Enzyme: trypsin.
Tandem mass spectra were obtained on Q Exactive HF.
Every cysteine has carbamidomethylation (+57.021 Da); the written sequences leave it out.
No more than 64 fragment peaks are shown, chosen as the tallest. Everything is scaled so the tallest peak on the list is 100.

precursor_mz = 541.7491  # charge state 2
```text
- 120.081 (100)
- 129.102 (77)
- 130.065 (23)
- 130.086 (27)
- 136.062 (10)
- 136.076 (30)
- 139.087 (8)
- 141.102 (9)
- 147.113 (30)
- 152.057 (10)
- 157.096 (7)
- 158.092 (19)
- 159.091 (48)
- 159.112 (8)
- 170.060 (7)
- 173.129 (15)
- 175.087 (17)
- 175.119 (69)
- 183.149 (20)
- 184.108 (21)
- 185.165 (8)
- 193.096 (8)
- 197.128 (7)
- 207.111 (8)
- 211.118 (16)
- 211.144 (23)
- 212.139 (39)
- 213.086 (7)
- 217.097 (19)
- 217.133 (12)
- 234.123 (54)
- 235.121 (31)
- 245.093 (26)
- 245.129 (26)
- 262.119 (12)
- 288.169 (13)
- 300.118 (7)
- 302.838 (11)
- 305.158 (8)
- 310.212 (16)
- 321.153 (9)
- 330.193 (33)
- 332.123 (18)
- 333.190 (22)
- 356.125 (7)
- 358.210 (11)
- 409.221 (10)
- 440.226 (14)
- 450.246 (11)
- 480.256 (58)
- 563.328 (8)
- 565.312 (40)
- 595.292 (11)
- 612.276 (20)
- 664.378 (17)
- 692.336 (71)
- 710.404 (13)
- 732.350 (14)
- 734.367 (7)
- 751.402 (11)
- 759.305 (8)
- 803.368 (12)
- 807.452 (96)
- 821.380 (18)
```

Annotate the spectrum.
y1 = 175.119, y4 = 480.256, y6 = 692.336, y7 = 821.380, b2 = 262.119, y1-NH3 = 158.092, y2-NH3 = 305.158, y7-H2O = 803.368, b2-NH3 = 245.093, a2 = 234.123, int PDS = 300.118, immonium F = 120.081

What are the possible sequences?
NFEPDSAFR
Conf.: 99%
Competing matches: -

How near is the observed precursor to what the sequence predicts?
Since the calculated m/z is 541.7487, the error works out to +0.7 ppm.

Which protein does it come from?
Ribonuclease R (rnr, B4F273, Proteus mirabilis), residues 768 to 776.

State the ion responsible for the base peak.
That's immonium F at m/z 120.081, in other words the immonium ion of phenylalanine.